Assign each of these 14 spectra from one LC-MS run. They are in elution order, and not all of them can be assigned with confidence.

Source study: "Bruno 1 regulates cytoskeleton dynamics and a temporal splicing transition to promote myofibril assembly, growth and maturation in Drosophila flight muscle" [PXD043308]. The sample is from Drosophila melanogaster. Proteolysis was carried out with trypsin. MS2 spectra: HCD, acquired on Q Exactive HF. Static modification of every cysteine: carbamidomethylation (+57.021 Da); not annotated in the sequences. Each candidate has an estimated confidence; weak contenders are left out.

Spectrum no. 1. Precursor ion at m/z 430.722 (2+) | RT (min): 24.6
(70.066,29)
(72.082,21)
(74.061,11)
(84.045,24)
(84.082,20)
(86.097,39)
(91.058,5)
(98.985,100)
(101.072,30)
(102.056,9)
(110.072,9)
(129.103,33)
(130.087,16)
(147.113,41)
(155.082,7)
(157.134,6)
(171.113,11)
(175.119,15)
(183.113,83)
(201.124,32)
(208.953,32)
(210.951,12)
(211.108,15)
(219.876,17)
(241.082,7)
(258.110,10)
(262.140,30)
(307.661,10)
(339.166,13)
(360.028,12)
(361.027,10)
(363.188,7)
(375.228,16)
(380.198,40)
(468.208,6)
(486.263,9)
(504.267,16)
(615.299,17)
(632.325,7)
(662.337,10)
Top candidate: EVQELDK [95%]
Annotation: y(1) 147.113, y(2) 262.140, y(3) 375.228, y(4) 504.267, y(5) 632.325, y(1)-H2O 129.103, y(1)-NH3 130.087, y(5)-NH3 615.299, y(5)-H2O^2 307.661, b(2)-H2O 211.108, b(3)-H2O 339.166, b(4)-H2O 468.208, a(1) 102.056, a(2) 201.124, Imm-V 72.082, Imm-E-H2O 84.045, Imm-K-NH3 84.082, Imm-L/I 86.097, Imm-Q 101.072

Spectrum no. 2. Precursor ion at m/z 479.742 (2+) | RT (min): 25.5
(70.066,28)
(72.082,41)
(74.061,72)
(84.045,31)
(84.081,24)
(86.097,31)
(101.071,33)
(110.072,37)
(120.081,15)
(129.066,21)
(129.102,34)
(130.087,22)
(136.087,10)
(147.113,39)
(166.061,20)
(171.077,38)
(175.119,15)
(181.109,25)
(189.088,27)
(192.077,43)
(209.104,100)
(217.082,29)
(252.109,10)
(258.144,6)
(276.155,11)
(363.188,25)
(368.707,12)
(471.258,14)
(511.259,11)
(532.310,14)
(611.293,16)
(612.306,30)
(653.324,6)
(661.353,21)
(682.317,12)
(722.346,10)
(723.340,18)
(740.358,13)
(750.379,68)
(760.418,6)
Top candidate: AHPTFTER [55%]
Annotation: y(1) 175.119, y(5) 653.324, y(6) 750.379, b(2) 209.104, a(2) 181.109, Imm-P 70.066, Imm-T 74.061, Imm-E-H2O 84.045, Imm-H 110.072, Imm-F 120.081

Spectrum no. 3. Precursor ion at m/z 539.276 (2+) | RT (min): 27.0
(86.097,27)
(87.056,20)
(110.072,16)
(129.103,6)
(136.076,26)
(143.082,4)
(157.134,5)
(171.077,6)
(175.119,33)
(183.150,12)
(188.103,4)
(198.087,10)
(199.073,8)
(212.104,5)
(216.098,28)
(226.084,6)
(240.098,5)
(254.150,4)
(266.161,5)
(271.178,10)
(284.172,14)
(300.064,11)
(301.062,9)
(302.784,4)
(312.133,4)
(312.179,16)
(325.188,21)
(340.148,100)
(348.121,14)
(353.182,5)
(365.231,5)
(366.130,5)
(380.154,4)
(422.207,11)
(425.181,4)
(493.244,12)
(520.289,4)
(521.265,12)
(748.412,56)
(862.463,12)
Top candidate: NTNPIPEHR [70%]
Annotation: y(1) 175.119, y(2) 312.179, y(6) 748.412, y(7) 862.463, b(2) 216.098, b(2)-H2O 198.087, b(2)-NH3 199.073, b(3)-H2O 312.133, a(1) 87.056, a(2) 188.103, internal-NP 212.104, internal-NPI 325.188, Imm-L/I 86.097, Imm-H 110.072

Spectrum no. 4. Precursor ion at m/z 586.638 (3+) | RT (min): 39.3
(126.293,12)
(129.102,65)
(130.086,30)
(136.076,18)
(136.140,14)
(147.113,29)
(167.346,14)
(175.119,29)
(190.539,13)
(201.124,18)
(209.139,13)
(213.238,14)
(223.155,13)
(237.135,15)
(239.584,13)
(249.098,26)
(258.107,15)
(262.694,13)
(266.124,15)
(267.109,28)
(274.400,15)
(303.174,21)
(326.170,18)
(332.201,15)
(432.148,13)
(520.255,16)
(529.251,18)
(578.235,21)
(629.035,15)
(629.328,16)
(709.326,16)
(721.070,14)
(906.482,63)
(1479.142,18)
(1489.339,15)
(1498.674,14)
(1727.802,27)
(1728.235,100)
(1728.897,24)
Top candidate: none found

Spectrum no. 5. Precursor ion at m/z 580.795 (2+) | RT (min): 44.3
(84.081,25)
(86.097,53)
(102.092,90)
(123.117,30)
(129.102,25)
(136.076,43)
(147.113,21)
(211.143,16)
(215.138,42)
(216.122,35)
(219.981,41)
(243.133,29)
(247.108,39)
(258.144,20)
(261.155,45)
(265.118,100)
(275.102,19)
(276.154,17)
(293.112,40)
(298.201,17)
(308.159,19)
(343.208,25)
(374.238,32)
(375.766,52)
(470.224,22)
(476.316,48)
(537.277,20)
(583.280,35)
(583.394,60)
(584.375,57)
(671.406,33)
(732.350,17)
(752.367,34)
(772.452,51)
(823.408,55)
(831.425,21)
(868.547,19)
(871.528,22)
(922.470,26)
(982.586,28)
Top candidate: unassigned

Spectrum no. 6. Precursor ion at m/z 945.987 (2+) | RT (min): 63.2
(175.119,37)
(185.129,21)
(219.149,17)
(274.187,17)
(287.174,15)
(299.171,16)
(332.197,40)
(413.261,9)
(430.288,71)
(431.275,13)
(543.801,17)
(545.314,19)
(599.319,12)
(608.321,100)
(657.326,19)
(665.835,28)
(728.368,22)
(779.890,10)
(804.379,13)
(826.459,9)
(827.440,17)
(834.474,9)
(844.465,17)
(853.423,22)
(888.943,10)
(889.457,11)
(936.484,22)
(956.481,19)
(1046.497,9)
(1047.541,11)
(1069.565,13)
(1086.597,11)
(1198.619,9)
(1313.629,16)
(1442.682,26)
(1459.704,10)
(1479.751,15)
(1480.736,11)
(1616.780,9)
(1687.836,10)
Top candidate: none found
Several fragments fit a peptide of similar m/z: LAFVEDELEVAEDRVR [z=2] - y(1) 175.119, b(2) 185.129, y(2) 274.187, b(3) 332.197, y(3) 430.288, y(4) 545.314, b(7) 804.379, y(7) 844.465, b(9) 1046.497, y(9) 1086.597, y(12) 1459.704, b(14) 1616.780

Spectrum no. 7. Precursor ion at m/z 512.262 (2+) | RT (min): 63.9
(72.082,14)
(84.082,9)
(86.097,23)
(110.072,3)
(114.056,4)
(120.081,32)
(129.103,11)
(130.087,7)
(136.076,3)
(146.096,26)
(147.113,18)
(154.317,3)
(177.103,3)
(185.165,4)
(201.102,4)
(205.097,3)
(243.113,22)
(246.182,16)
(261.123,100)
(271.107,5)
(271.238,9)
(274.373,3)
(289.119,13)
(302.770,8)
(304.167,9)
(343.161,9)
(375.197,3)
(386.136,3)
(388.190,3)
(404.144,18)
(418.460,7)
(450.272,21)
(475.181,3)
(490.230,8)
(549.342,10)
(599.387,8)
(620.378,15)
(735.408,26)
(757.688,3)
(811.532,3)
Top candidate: unidentified

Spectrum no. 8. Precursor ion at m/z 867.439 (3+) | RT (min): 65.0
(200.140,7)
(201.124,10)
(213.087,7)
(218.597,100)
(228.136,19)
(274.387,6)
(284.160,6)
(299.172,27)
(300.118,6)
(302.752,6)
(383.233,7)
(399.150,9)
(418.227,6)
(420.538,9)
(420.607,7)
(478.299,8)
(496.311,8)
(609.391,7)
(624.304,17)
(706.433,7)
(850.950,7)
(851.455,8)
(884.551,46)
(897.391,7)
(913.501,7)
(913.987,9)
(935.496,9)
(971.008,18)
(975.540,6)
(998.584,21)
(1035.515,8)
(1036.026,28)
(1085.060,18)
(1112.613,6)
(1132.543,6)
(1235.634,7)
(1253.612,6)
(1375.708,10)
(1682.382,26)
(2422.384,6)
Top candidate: unassigned

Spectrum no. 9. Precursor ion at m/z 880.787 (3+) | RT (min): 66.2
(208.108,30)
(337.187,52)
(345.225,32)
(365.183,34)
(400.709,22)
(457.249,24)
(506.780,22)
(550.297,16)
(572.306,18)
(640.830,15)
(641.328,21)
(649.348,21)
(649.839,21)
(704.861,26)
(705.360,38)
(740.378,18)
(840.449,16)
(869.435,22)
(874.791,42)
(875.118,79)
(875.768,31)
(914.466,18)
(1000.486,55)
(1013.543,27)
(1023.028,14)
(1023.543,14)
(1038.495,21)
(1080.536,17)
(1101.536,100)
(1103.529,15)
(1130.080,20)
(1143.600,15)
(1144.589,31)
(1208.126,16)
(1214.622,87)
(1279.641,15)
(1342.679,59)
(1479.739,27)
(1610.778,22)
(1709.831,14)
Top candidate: no confident match

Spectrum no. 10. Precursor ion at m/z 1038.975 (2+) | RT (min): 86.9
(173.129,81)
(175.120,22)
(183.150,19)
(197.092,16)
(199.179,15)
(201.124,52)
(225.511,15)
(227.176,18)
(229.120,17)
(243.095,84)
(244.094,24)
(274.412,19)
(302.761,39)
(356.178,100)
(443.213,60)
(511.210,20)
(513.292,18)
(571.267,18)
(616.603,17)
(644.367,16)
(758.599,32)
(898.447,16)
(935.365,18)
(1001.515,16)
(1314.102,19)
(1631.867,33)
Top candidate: unassigned

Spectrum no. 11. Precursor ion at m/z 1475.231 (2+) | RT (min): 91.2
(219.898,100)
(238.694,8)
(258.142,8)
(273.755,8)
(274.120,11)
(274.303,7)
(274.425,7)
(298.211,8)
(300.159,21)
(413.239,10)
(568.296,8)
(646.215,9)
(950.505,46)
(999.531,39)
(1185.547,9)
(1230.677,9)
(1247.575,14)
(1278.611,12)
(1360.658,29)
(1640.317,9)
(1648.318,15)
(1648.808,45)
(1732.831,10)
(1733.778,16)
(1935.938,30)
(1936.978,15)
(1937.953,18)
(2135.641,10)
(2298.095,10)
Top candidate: no confident match

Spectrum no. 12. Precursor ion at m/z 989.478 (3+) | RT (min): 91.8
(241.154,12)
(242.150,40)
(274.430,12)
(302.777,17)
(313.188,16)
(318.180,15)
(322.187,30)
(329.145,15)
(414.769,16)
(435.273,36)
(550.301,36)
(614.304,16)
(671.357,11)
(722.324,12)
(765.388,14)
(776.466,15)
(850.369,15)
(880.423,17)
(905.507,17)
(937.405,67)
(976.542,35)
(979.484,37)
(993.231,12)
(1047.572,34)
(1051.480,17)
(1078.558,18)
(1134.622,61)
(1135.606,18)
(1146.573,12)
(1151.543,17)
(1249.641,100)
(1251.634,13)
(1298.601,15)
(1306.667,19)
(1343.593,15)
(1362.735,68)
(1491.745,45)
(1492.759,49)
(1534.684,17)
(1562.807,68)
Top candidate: unidentified

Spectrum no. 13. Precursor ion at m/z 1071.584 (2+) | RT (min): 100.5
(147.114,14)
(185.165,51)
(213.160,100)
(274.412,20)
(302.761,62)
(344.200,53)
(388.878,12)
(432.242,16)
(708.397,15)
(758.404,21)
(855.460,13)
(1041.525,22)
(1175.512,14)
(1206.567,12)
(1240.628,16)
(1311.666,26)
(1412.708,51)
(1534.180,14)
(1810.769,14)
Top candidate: unassigned
Several fragments fit a peptide of similar m/z: IVMIGTLTAAQWFIYDAVK [z=2] - y(1) 147.114, b(2) 213.160, b(3) 344.200, y(4) 432.242, y(6) 708.397, y(7) 855.460, y(11) 1311.666

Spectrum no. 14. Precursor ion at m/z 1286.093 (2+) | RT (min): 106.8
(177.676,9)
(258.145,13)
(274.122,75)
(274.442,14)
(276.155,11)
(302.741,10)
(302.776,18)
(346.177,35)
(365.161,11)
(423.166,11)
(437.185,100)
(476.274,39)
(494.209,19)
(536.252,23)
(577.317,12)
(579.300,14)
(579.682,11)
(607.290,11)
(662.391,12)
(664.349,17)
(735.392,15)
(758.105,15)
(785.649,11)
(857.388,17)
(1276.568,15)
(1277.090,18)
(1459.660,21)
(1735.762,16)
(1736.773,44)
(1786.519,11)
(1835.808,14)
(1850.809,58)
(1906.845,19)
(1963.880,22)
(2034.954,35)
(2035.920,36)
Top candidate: no confident match